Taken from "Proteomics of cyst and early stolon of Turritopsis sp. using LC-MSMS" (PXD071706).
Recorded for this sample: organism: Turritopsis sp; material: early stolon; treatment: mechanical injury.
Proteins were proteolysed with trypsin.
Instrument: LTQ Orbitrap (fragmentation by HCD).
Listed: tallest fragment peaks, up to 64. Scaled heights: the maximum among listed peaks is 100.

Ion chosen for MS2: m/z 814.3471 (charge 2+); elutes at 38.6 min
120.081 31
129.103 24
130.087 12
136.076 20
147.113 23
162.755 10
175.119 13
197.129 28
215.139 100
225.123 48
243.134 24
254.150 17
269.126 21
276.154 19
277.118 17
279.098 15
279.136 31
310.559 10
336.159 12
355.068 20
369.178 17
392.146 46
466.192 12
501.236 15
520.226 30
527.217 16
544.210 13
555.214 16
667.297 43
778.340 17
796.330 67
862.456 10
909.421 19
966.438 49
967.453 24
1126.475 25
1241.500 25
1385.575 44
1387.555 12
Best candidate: ELGSDC(+57.02)GIEFDEEK (near certain)
Modifications: carbamidomethylation on C6
Error: +4.7 ppm
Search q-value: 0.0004
Precursor neutral mass: 1626.680 Da
Fragment ions:
- 215.14: a(2)
- 796.33: y(6)
- 966.44: y(8)
- 225.12: b(2)-H2O
- 392.15: int EFD
- 667.30: y(5)
- 120.08: imm F
- 520.23: y(4)
- 1126.48: y(9)
- 1241.50: y(10)
- 129.10: y(1)-H2O
- 243.13: b(2)
- 147.11: y(1)
- 909.42: y(7)
- 276.15: y(2)
- 277.12: int EF
- 369.18: b(4)-H2O
- 130.09: y(1)-NH3